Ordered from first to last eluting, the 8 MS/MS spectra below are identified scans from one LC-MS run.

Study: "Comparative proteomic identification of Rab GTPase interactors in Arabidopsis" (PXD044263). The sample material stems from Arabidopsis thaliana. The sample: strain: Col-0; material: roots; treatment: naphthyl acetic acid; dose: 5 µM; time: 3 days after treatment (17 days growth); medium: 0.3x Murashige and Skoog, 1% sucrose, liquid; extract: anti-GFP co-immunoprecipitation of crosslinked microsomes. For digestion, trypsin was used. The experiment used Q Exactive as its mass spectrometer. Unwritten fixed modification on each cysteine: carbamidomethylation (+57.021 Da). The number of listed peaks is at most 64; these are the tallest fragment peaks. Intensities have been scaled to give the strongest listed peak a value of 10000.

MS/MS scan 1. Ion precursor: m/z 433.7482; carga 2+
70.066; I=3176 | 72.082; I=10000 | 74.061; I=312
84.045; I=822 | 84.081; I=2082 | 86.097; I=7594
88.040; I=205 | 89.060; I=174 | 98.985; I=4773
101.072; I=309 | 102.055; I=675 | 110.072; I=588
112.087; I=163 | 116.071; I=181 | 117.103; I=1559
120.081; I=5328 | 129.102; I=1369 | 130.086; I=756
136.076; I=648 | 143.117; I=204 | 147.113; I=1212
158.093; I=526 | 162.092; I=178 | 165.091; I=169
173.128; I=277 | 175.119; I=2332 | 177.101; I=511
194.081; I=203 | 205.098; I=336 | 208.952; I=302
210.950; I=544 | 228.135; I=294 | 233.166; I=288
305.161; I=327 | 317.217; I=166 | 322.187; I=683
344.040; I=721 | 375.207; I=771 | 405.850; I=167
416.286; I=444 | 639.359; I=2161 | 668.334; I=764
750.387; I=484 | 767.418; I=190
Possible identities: {"VQGFLFR": "probable"}
Explained intensity: 58%
Explained peaks:
70.066; I=3176 = n/a | 72.082; I=10000 = imm V | 74.061; I=312 = n/a
84.045; I=822 = imm Q-NH3 | 84.081; I=2082 = n/a | 86.097; I=7594 = imm L/I
88.040; I=205 = n/a | 89.060; I=174 = n/a | 98.985; I=4773 = n/a
101.072; I=309 = imm Q | 102.055; I=675 = n/a | 110.072; I=588 = n/a
112.087; I=163 = imm R-NH3 | 116.071; I=181 = n/a | 117.103; I=1559 = n/a
120.081; I=5328 = imm F | 129.102; I=1369 = n/a | 130.086; I=756 = n/a
136.076; I=648 = n/a | 143.117; I=204 = n/a | 147.113; I=1212 = n/a
158.093; I=526 = y1-NH3 | 162.092; I=178 = n/a | 165.091; I=169 = n/a
173.128; I=277 = n/a | 175.119; I=2332 = y1 | 177.101; I=511 = internal GF-CO
194.081; I=203 = n/a | 205.098; I=336 = internal GF | 208.952; I=302 = n/a
210.950; I=544 = n/a | 228.135; I=294 = b2 | 233.166; I=288 = n/a
305.161; I=327 = y2-NH3 | 317.217; I=166 = n/a | 322.187; I=683 = y2
344.040; I=721 = n/a | 375.207; I=771 = n/a | 405.850; I=167 = n/a
416.286; I=444 = n/a | 639.359; I=2161 = y5 | 668.334; I=764 = n/a
750.387; I=484 = y6-NH3 | 767.418; I=190 = y6

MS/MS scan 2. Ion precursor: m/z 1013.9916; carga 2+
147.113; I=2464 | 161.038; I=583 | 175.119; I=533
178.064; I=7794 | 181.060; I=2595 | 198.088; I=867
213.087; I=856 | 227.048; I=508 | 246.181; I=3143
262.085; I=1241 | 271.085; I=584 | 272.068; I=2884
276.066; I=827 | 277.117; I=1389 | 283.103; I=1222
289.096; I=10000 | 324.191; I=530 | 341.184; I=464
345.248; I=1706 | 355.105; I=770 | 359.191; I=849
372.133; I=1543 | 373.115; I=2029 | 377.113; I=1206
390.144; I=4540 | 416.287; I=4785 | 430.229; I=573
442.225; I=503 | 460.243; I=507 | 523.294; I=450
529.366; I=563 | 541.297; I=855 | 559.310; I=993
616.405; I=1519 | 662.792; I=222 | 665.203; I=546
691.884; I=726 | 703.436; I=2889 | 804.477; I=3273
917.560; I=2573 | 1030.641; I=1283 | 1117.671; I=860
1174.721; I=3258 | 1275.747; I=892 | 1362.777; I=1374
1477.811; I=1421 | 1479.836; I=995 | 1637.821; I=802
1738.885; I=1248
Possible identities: {"CQTCDSTGSLLTSSIAVVK": "confident"}
Explained intensity: 72%
Explained peaks:
147.113; I=2464 = y1 | 161.038; I=583 = n/a | 175.119; I=533 = n/a
178.064; I=7794 = n/a | 181.060; I=2595 = n/a | 198.088; I=867 = n/a
213.087; I=856 = n/a | 227.048; I=508 = n/a | 246.181; I=3143 = y2
262.085; I=1241 = internal TC | 271.085; I=584 = b2-H2O | 272.068; I=2884 = b2-NH3
276.066; I=827 = internal CD | 277.117; I=1389 = n/a | 283.103; I=1222 = n/a
289.096; I=10000 = b2 | 324.191; I=530 = n/a | 341.184; I=464 = n/a
345.248; I=1706 = y3 | 355.105; I=770 = n/a | 359.191; I=849 = internal TGSL
372.133; I=1543 = b3-H2O | 373.115; I=2029 = b3-NH3 | 377.113; I=1206 = internal TCD
390.144; I=4540 = b3 | 416.287; I=4785 = y4 | 430.229; I=573 = n/a
442.225; I=503 = n/a | 460.243; I=507 = n/a | 523.294; I=450 = n/a
529.366; I=563 = y5 | 541.297; I=855 = n/a | 559.310; I=993 = n/a
616.405; I=1519 = y6 | 662.792; I=222 = n/a | 665.203; I=546 = b5
691.884; I=726 = n/a | 703.436; I=2889 = y7 | 804.477; I=3273 = y8
917.560; I=2573 = y9 | 1030.641; I=1283 = y10 | 1117.671; I=860 = y11
1174.721; I=3258 = y12 | 1275.747; I=892 = y13 | 1362.777; I=1374 = y14
1477.811; I=1421 = y15 | 1479.836; I=995 = n/a | 1637.821; I=802 = y16
1738.885; I=1248 = y17

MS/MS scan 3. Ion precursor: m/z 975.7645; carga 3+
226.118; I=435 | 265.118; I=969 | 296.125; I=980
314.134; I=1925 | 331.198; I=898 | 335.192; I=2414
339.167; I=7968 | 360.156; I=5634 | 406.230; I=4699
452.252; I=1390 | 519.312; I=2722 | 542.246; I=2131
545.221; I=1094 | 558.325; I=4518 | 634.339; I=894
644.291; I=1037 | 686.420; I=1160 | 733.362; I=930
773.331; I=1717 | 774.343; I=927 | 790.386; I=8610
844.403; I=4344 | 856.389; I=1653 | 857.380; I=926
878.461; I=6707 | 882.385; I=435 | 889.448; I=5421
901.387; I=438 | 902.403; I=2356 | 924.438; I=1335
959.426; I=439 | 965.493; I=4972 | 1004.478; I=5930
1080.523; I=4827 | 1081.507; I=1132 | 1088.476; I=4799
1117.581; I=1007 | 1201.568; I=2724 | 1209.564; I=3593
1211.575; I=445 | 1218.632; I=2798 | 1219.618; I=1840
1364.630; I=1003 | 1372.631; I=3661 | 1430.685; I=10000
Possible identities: {"GEDKDVEAGTSSFTEYEDSPFDIASTK": "confident"}
Explained intensity: 37%
Explained peaks:
226.118; I=435 = n/a | 265.118; I=969 = n/a | 296.125; I=980 = n/a
314.134; I=1925 = b6-NH3²⁺ | 331.198; I=898 = n/a | 335.192; I=2414 = y3
339.167; I=7968 = n/a | 360.156; I=5634 = internal PFD | 406.230; I=4699 = y4
452.252; I=1390 = n/a | 519.312; I=2722 = y5 | 542.246; I=2131 = n/a
545.221; I=1094 = b5 | 558.325; I=4518 = n/a | 634.339; I=894 = y6
644.291; I=1037 = b6 | 686.420; I=1160 = n/a | 733.362; I=930 = n/a
773.331; I=1717 = b7 | 774.343; I=927 = n/a | 790.386; I=8610 = n/a
844.403; I=4344 = n/a | 856.389; I=1653 = n/a | 857.380; I=926 = n/a
878.461; I=6707 = y8 | 882.385; I=435 = n/a | 889.448; I=5421 = n/a
901.387; I=438 = b9 | 902.403; I=2356 = n/a | 924.438; I=1335 = n/a
959.426; I=439 = n/a | 965.493; I=4972 = y9 | 1004.478; I=5930 = n/a
1080.523; I=4827 = y10 | 1081.507; I=1132 = n/a | 1088.476; I=4799 = n/a
1117.581; I=1007 = n/a | 1201.568; I=2724 = n/a | 1209.564; I=3593 = y11
1211.575; I=445 = n/a | 1218.632; I=2798 = n/a | 1219.618; I=1840 = n/a
1364.630; I=1003 = n/a | 1372.631; I=3661 = y12 | 1430.685; I=10000 = n/a

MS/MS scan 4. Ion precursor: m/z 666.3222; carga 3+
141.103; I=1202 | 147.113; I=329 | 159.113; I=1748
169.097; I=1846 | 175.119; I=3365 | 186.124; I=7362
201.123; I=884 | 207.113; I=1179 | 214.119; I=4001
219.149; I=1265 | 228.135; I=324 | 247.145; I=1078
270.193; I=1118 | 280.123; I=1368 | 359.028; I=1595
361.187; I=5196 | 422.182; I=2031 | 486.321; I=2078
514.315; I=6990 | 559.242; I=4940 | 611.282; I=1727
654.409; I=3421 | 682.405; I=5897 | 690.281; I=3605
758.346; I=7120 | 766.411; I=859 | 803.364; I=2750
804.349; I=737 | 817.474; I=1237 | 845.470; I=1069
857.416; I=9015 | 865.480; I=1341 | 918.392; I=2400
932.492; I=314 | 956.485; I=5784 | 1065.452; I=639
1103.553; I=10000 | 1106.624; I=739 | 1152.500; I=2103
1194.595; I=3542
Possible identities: {"RLPFPAYSFDLMHCSR": "confident"}
Explained intensity: 43%
Explained peaks:
141.103; I=1202 = n/a | 147.113; I=329 = n/a | 159.113; I=1748 = n/a
169.097; I=1846 = n/a | 175.119; I=3365 = y1 | 186.124; I=7362 = n/a
201.123; I=884 = n/a | 207.113; I=1179 = n/a | 214.119; I=4001 = n/a
219.149; I=1265 = n/a | 228.135; I=324 = n/a | 247.145; I=1078 = n/a
270.193; I=1118 = b2 | 280.123; I=1368 = y4²⁺ | 359.028; I=1595 = n/a
361.187; I=5196 = n/a | 422.182; I=2031 = y3 | 486.321; I=2078 = a4
514.315; I=6990 = b4 | 559.242; I=4940 = y4 | 611.282; I=1727 = n/a
654.409; I=3421 = a6 | 682.405; I=5897 = b6 | 690.281; I=3605 = y5
758.346; I=7120 = n/a | 766.411; I=859 = n/a | 803.364; I=2750 = y6
804.349; I=737 = n/a | 817.474; I=1237 = a7 | 845.470; I=1069 = b7
857.416; I=9015 = n/a | 865.480; I=1341 = n/a | 918.392; I=2400 = y7
932.492; I=314 = b8 | 956.485; I=5784 = n/a | 1065.452; I=639 = y8
1103.553; I=10000 = n/a | 1106.624; I=739 = n/a | 1152.500; I=2103 = y9
1194.595; I=3542 = b10

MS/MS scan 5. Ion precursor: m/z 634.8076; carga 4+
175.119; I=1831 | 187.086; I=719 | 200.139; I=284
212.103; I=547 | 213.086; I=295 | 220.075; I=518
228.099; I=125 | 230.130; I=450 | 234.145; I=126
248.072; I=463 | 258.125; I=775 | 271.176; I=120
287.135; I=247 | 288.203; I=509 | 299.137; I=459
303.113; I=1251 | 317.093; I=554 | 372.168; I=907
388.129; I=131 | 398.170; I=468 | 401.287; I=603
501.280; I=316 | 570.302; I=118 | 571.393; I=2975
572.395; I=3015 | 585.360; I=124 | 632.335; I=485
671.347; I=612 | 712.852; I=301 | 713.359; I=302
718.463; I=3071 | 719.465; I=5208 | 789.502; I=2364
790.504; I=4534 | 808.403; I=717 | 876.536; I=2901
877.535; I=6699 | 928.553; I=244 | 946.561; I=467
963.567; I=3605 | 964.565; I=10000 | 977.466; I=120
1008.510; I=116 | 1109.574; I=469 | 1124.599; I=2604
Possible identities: {"AWNLPDGQMVWETSLHTAQHSK": "probable"}
Explained intensity: 8%
Explained peaks:
175.119; I=1831 = n/a | 187.086; I=719 = n/a | 200.139; I=284 = n/a
212.103; I=547 = n/a | 213.086; I=295 = n/a | 220.075; I=518 = n/a
228.099; I=125 = n/a | 230.130; I=450 = a2 | 234.145; I=126 = y2
248.072; I=463 = n/a | 258.125; I=775 = b2 | 271.176; I=120 = n/a
287.135; I=247 = n/a | 288.203; I=509 = n/a | 299.137; I=459 = n/a
303.113; I=1251 = n/a | 317.093; I=554 = n/a | 372.168; I=907 = b3
388.129; I=131 = n/a | 398.170; I=468 = n/a | 401.287; I=603 = n/a
501.280; I=316 = n/a | 570.302; I=118 = y5 | 571.393; I=2975 = n/a
572.395; I=3015 = n/a | 585.360; I=124 = n/a | 632.335; I=485 = n/a
671.347; I=612 = y6 | 712.852; I=301 = y12²⁺ | 713.359; I=302 = y12²⁺ isotope
718.463; I=3071 = n/a | 719.465; I=5208 = n/a | 789.502; I=2364 = n/a
790.504; I=4534 = n/a | 808.403; I=717 = y7 | 876.536; I=2901 = n/a
877.535; I=6699 = n/a | 928.553; I=244 = n/a | 946.561; I=467 = n/a
963.567; I=3605 = n/a | 964.565; I=10000 = n/a | 977.466; I=120 = n/a
1008.510; I=116 = n/a | 1109.574; I=469 = y10 | 1124.599; I=2604 = n/a
Looks chimeric with: AACSSAFGLLLR, 2+, precursor 633.34. Ions: y1 175.119, y2 288.203, b3 303.113, y3 401.287, y5 571.393, y6 718.463, y7 789.502, y8 876.536, y9 963.567

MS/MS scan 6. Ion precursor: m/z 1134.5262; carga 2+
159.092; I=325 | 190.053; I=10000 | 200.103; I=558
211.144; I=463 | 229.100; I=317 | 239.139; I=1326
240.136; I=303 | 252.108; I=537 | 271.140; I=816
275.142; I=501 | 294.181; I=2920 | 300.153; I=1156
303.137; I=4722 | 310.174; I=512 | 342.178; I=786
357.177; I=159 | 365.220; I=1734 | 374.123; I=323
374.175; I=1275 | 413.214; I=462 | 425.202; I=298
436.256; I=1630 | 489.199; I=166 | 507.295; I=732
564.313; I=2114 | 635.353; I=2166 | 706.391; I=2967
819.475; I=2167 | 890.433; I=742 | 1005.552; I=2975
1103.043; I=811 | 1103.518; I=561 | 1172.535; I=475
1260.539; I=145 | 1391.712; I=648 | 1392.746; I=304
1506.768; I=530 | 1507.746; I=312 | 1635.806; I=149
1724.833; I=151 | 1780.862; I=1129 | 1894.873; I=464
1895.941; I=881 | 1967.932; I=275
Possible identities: {"(+42.01)-M(+15.99)IADGSEDEEKWLAAGAAAFK": "confident"}
Explained intensity: 84%
Explained peaks:
159.092; I=325 = imm W | 190.053; I=10000 = b1 | 200.103; I=558 = internal AAG
211.144; I=463 = n/a | 229.100; I=317 = n/a | 239.139; I=1326 = b2-CH4SO
240.136; I=303 = n/a | 252.108; I=537 = n/a | 271.140; I=816 = internal AAGA
275.142; I=501 = a2 | 294.181; I=2920 = y2 | 300.153; I=1156 = internal IAD
303.137; I=4722 = b2 | 310.174; I=512 = b3-CH4SO | 342.178; I=786 = n/a
357.177; I=159 = internal IADG | 365.220; I=1734 = y3 | 374.123; I=323 = internal EDE
374.175; I=1275 = b3 | 413.214; I=462 = n/a | 425.202; I=298 = b4-CH4SO
436.256; I=1630 = y4 | 489.199; I=166 = b4 | 507.295; I=732 = y5
564.313; I=2114 = y6 | 635.353; I=2166 = y7 | 706.391; I=2967 = y8
819.475; I=2167 = y9 | 890.433; I=742 = y17²⁺ | 1005.552; I=2975 = y10
1103.043; I=811 = n/a | 1103.518; I=561 = n/a | 1172.535; I=475 = n/a
1260.539; I=145 = n/a | 1391.712; I=648 = n/a | 1392.746; I=304 = n/a
1506.768; I=530 = y14 | 1507.746; I=312 = n/a | 1635.806; I=149 = y15
1724.833; I=151 = n/a | 1780.862; I=1129 = n/a | 1894.873; I=464 = y18
1895.941; I=881 = n/a | 1967.932; I=275 = n/a

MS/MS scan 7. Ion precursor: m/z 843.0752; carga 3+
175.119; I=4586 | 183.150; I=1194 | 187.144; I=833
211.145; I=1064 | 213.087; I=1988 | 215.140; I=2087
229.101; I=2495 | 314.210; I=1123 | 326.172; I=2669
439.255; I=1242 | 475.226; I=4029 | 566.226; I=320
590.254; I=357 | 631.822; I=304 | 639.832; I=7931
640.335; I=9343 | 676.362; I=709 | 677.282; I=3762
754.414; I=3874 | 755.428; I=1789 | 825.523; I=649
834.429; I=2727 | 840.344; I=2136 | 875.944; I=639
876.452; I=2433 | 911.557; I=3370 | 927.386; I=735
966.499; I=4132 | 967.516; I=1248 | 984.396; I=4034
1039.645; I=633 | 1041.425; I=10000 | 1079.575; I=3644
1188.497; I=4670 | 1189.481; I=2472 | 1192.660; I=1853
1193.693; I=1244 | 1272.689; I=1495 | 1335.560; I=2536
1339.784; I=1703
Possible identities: {"KYSVYIPDLLFFGGSYSDNADR": "confident"}
Explained intensity: 59%
Explained peaks:
175.119; I=4586 = y1 | 183.150; I=1194 = internal IP-CO | 187.144; I=833 = n/a
211.145; I=1064 = internal IP | 213.087; I=1988 = internal PD | 215.140; I=2087 = n/a
229.101; I=2495 = n/a | 314.210; I=1123 = n/a | 326.172; I=2669 = internal IPD
439.255; I=1242 = internal IPDL | 475.226; I=4029 = y4 | 566.226; I=320 = n/a
590.254; I=357 = y5 | 631.822; I=304 = n/a | 639.832; I=7931 = n/a
640.335; I=9343 = n/a | 676.362; I=709 = n/a | 677.282; I=3762 = y6
754.414; I=3874 = b6 | 755.428; I=1789 = n/a | 825.523; I=649 = n/a
834.429; I=2727 = b7-NH3 | 840.344; I=2136 = y7 | 875.944; I=639 = n/a
876.452; I=2433 = n/a | 911.557; I=3370 = n/a | 927.386; I=735 = y8
966.499; I=4132 = b8 | 967.516; I=1248 = n/a | 984.396; I=4034 = y9
1039.645; I=633 = n/a | 1041.425; I=10000 = y10 | 1079.575; I=3644 = b9
1188.497; I=4670 = y11 | 1189.481; I=2472 = n/a | 1192.660; I=1853 = b10
1193.693; I=1244 = n/a | 1272.689; I=1495 = n/a | 1335.560; I=2536 = y12
1339.784; I=1703 = n/a

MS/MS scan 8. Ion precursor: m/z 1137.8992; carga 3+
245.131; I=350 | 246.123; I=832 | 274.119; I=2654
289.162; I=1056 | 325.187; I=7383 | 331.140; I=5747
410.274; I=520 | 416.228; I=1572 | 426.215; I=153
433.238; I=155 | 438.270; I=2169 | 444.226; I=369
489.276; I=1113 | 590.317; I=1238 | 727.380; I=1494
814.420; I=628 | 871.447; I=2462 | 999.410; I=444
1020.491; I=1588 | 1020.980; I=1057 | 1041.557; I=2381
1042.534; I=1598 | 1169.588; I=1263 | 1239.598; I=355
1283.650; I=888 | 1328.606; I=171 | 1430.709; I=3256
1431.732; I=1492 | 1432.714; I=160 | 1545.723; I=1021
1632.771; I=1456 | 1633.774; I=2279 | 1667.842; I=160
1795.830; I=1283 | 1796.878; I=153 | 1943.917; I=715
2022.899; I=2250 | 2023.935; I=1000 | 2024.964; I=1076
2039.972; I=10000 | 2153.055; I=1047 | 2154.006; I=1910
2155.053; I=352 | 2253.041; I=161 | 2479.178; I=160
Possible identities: {"SWGIVQTYPQVLPFYSDFNQGLGSHTSLGGR": "confident"}
Explained intensity: 83%
From protein: Cytosolic endo-beta-N-acetylglucosaminidase 1 (ENGASE1, F4JZC2)
Explained peaks:
245.131; I=350 = internal PF | 246.123; I=832 = a2 | 274.119; I=2654 = b2
289.162; I=1056 = y3 | 325.187; I=7383 = internal PQV | 331.140; I=5747 = b3
410.274; I=520 = n/a | 416.228; I=1572 = a4 | 426.215; I=153 = b4-H2O
433.238; I=155 = n/a | 438.270; I=2169 = internal PQVL | 444.226; I=369 = b4
489.276; I=1113 = y5 | 590.317; I=1238 = y6 | 727.380; I=1494 = y7
814.420; I=628 = y8 | 871.447; I=2462 = y9 | 999.410; I=444 = n/a
1020.491; I=1588 = y19²⁺ | 1020.980; I=1057 = n/a | 1041.557; I=2381 = y11
1042.534; I=1598 = n/a | 1169.588; I=1263 = y12 | 1239.598; I=355 = n/a
1283.650; I=888 = y13 | 1328.606; I=171 = n/a | 1430.709; I=3256 = y14
1431.732; I=1492 = n/a | 1432.714; I=160 = n/a | 1545.723; I=1021 = y15
1632.771; I=1456 = y16 | 1633.774; I=2279 = y16 isotope | 1667.842; I=160 = n/a
1795.830; I=1283 = y17 | 1796.878; I=153 = n/a | 1943.917; I=715 = n/a
2022.899; I=2250 = y19-NH3 | 2023.935; I=1000 = n/a | 2024.964; I=1076 = n/a
2039.972; I=10000 = y19 | 2153.055; I=1047 = y20 | 2154.006; I=1910 = n/a
2155.053; I=352 = n/a | 2253.041; I=161 = n/a | 2479.178; I=160 = n/a